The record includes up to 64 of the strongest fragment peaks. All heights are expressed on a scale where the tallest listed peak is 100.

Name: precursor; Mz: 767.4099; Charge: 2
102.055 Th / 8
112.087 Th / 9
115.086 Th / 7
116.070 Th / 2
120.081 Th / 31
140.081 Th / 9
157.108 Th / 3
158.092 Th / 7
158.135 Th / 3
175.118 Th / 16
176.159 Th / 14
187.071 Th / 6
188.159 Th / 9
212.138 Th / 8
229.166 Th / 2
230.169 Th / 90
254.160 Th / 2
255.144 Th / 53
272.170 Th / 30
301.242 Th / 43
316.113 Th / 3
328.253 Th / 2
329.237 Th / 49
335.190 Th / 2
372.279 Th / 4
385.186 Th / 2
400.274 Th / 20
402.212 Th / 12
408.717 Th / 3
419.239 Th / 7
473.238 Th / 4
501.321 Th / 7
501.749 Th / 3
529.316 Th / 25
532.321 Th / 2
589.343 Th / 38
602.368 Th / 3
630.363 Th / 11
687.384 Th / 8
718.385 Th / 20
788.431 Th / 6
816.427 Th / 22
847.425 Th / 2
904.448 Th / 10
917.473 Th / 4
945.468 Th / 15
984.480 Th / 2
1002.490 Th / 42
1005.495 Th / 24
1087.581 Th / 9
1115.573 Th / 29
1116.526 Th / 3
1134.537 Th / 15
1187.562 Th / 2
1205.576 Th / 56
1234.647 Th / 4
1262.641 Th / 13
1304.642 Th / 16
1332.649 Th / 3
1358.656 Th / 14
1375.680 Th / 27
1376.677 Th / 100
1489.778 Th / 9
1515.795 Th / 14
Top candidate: (+229.16)-VAETGEEGLFPR
Confidence: firm, 99%
Chemical formula: C65[13C]4H109N16[15N]O22 | Monoisotopic mass: 1532.8038 Da | Precursor error: +1.0 ppm | Intensity explained: 75% | Backbone bonds with an ion: 11 of 11 | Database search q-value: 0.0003 | Neutral mass: 1532.805 Da
Ions assigned: 230.169 is cleaved tag, 1205.576 is y11, 255.144 is y2-NH3, 329.237 is b1, 301.242 is a1, 1002.490 is b8, 589.343 is y5, 120.081 is imm. F, 272.170 is y2, 1115.573 is b9, 529.316 is b3, 1005.495 is y9, 816.427 is b6, 400.274 is b2, 718.385 is y6, 175.118 is y1, 945.468 is b7, 1134.537 is y10, 1262.641 is b10, 402.212 is y3-NH3, 630.363 is b4, 904.448 is y8, 1087.581 is a9, 112.087 is imm. R-NH3, 687.384 is b5, 102.055 is imm. E, 419.239 is y3, 158.092 is y1-NH3, 501.321 is a3, 788.431 is a6, 187.071 is internal-GE, 372.279 is a2, 1234.647 is a10, 917.473 is a7, 602.368 is a4, 316.113 is internal-GEE, 1116.526 is y10-H2O, 157.108 is y1-H2O, 847.425 is y7, 532.321 is y4, 254.160 is y2-H2O, 984.480 is b8-H2O, 1187.562 is y11-H2O

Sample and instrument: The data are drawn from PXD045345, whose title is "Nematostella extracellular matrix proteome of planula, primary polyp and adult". The sample was taken from Nematostella vectensis. Sample details: material: decellularized mesoglea (extracellular matrix). Proteolysis was carried out with trypsin. Spectrometer: Q Exactive.